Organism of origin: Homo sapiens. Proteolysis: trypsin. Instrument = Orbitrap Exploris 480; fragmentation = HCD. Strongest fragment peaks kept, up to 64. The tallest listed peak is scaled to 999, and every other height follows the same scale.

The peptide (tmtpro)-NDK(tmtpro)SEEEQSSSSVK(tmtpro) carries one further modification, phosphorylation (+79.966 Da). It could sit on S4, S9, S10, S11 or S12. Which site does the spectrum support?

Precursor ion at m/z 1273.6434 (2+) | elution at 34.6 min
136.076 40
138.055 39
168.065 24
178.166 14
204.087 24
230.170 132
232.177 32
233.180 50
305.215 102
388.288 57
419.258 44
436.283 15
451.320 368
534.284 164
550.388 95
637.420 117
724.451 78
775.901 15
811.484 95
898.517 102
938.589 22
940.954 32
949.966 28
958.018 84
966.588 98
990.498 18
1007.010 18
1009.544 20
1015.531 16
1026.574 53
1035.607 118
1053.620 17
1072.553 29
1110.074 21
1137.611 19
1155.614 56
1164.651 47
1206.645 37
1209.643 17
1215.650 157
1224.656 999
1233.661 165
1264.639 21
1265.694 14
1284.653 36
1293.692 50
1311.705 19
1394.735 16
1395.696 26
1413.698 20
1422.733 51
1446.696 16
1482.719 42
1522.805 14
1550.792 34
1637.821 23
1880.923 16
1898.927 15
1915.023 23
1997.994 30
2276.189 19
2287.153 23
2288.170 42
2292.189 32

There is a fit between y6+ at 898.517, y7+ at 1026.574 and y8+ at 1155.614 and S4, and none between y6+ at 898.517, y7+ at 1026.574 and y8+ at 1155.614 and S9. Checked against y5+ at 811.484, y6+ at 898.517 and y8+ at 1155.614: S4 fits, no fit for S10. A modification at S4 accounts for y4+ at 724.451, y5+ at 811.484 and y6+ at 898.517, whereas one at S11 does not. The answer is S4, corresponding to (tmtpro)-NDK(tmtpro)S(ph)EEEQSSSSVK(tmtpro).

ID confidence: very strong
Assignments:
ion	m/z
cleaved tag	305.215
b1+	419.258
y1+	451.320
b2+	534.284
y2+	550.388
y3+	637.420
y4+	724.451
b8-H3PO4++	775.901
y5+	811.484
y6+	898.517
a3+	938.589
b12-H3PO4++	949.966
y12-H3PO4++	958.018
b3+	966.588
y12++	1007.010
y7-NH3+	1009.544
y13-H3PO4++	1015.531
y7+	1026.574
b4-H3PO4+	1035.607
y8-H2O+	1137.611
y8+	1155.614
b5-H3PO4+	1164.651
prec-H3PO4++	1224.656
prec-H2O++	1264.639
y9+	1284.653
b6-H3PO4+	1293.692
y10-H2O+	1395.696
y10+	1413.698
b7-H3PO4+	1422.733
y11-H3PO4+	1482.719
b8-H3PO4+	1550.792
b9-H3PO4+	1637.821
b12-H3PO4+	1898.927
y12-H3PO4+	1915.023
b13-H3PO4+	1997.994